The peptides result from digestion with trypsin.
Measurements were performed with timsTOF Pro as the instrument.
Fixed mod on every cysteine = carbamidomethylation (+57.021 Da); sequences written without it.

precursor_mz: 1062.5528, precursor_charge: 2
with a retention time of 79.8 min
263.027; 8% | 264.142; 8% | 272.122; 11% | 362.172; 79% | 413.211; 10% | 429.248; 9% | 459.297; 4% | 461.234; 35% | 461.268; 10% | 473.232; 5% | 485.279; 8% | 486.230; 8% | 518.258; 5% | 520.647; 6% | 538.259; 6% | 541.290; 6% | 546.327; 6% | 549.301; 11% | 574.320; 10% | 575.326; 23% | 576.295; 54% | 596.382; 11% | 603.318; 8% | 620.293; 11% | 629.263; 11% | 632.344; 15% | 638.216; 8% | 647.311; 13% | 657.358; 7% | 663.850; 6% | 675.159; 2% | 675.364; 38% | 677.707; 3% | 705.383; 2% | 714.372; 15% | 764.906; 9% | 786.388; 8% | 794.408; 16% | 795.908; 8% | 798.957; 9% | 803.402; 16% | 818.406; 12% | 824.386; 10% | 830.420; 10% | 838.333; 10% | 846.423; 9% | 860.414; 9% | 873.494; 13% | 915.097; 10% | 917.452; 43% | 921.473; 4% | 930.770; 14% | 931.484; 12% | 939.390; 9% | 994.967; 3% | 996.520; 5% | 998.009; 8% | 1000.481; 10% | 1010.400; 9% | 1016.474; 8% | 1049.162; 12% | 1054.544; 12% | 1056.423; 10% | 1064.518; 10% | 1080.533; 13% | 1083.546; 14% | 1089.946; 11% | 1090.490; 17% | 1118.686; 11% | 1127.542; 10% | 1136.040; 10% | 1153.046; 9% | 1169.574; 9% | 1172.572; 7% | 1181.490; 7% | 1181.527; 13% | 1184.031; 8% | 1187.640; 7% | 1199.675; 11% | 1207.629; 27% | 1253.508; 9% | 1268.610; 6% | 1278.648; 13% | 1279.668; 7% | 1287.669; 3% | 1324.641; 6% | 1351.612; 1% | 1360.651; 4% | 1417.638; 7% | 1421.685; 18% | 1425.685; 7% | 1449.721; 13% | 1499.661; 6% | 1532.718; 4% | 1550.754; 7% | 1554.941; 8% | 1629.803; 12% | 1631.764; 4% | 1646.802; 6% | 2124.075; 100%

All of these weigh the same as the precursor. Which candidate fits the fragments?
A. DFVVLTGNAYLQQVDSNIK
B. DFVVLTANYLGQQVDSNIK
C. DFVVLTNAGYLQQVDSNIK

Option A. b and y ions that find a matching peak: 13 for A, 9 for B and 11 for C.

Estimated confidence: almost certain, 99%
Fragment matches:
mz,ion
362.172,b3
459.297,internal FVVL
461.234,b4
461.268,y4
546.327,a5
574.320,b5
576.295,y5
657.358,b6-H2O
675.364,b6
714.372,b7-H2O
786.388,y7-NH3
846.423,b8
917.452,b9
931.484,y8
996.520,y18-NH3²⁺
1080.533,b10
1207.629,y10
1278.648,y11
1449.721,b13
1550.754,y14
1646.802,b15-NH3
2124.075,parent